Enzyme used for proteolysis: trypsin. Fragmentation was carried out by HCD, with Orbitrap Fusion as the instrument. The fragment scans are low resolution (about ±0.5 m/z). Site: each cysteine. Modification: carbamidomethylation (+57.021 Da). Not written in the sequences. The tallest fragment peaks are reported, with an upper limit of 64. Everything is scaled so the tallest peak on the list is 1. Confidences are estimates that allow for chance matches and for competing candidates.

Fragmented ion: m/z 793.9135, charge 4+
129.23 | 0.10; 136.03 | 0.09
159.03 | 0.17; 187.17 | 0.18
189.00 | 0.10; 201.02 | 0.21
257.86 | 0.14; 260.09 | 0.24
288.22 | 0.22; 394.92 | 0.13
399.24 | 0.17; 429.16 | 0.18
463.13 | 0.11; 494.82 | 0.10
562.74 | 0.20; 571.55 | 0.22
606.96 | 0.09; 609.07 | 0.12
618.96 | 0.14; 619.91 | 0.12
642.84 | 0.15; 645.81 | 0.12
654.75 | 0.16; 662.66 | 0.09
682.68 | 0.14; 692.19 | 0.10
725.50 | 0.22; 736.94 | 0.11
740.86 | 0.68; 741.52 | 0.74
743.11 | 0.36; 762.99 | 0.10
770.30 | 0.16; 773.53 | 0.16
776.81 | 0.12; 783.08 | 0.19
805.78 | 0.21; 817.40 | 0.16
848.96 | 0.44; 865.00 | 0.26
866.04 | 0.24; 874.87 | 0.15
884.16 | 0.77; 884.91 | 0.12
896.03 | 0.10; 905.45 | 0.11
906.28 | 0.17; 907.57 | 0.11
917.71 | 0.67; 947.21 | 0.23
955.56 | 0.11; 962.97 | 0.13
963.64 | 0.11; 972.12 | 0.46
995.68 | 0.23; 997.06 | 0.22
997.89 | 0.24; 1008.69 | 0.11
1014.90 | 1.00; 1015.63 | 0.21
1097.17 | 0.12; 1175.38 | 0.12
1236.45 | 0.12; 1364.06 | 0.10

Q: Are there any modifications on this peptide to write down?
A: No, none.

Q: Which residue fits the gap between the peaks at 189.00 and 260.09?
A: Measured gap 71.09 versus residue mass 71.04: a match to alanine (A).

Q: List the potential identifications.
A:
1. MGAYTGPRPFVADLSEPFLGRLPEGPELR [firm, 99%]

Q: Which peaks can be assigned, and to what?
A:
- immonium Y, 136.03
- b2, 189.00
- y4++, 257.86
- b3, 260.09
- y2, 288.22
- y3-H2O or y7++, 399.24
- y5, 571.55
- y11++, 618.96
- b13++, 682.68
- y13++, 740.86
- b15-H2O++, 773.53
- y14++, 805.78
- b8-NH3, 817.40
- y15++, 848.96
- y23+++, 865.00
- y24+++, 884.16
- y16++, 905.45
- y25+++, 917.71
- y17++, 962.97
- y26+++, 972.12
- y27+++, 995.68
- y28+++, 1014.90

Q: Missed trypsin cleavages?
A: Yes; the enzyme missed 1, after R21.